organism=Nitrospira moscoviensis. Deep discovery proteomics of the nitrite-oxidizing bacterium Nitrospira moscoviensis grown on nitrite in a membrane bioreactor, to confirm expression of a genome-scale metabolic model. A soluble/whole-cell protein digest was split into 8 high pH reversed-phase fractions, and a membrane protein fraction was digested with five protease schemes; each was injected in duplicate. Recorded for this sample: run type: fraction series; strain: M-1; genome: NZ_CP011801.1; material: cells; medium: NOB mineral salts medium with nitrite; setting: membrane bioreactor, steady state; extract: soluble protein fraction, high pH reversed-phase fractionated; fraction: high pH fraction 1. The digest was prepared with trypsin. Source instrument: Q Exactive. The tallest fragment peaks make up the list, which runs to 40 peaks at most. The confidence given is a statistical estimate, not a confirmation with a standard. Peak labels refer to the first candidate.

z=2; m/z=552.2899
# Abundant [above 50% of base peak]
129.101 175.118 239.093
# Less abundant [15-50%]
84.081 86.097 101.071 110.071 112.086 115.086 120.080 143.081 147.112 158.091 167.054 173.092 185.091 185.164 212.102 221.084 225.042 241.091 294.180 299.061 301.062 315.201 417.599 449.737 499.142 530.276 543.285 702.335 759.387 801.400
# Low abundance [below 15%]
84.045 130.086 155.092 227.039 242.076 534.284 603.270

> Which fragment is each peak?
175.118 y_1 +R, 759.387 y_6, 603.270 b_5, 702.335 b_6 +V, 801.400 b_7 +V, 158.091 y_1-NH3, 449.737 y_7-NH3++, 543.285 precursor-H2O++, 84.045 immonium E-H2O, 101.071 immonium Q, 112.086 immonium R-NH3

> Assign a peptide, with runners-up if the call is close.
TSREEVVQR [almost certain]

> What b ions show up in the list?
b5, b6 and b7.

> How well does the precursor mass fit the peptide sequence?
Theory gives m/z 552.2938; the error is then -7.1 ppm.

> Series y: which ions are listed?
y1 and y6.